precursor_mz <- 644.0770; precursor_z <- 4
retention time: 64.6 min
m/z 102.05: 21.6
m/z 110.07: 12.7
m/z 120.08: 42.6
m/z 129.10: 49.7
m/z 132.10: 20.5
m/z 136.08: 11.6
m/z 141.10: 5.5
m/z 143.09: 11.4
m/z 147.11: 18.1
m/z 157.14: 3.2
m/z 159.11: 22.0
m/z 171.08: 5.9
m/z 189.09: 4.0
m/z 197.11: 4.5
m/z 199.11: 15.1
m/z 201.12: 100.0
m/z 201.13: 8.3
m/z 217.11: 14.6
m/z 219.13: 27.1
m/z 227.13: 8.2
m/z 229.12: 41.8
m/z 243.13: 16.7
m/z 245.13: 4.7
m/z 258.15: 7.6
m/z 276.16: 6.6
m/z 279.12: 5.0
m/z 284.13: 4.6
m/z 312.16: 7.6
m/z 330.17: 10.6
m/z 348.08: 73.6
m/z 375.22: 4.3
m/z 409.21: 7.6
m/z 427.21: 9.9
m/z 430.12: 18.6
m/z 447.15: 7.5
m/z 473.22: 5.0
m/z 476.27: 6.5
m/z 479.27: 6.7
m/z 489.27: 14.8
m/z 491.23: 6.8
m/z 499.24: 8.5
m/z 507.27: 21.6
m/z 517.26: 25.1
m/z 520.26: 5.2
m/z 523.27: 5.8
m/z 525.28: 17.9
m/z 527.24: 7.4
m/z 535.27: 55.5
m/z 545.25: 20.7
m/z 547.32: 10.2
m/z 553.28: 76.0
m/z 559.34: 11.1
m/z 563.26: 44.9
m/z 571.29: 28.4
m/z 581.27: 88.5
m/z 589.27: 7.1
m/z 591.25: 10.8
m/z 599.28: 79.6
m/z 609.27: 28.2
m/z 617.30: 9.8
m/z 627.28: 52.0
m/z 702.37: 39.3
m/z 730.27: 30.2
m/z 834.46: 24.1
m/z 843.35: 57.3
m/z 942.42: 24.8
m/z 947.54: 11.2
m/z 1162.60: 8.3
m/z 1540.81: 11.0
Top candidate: DLLESVDNFGHALNAFKPETVEK (0.90)
Modified residues: none
Molecular formula: C115H177N29O38
Monoisotopic mass: 2572.2809 Da
Error: -0.8 ppm
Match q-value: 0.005
Neutral mass: 2572.279 Da
Fragment ions:
102.05  imm E
110.07  imm H
120.08  imm F
201.12  a2+
229.12  b2+
258.15  y2-H2O+
276.16  y2+
375.22  y3+
476.27  y4+
489.27  y8++
702.37  y6+
1162.60  y10+
1540.81  y14+

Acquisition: Proteolytic enzyme: trypsin.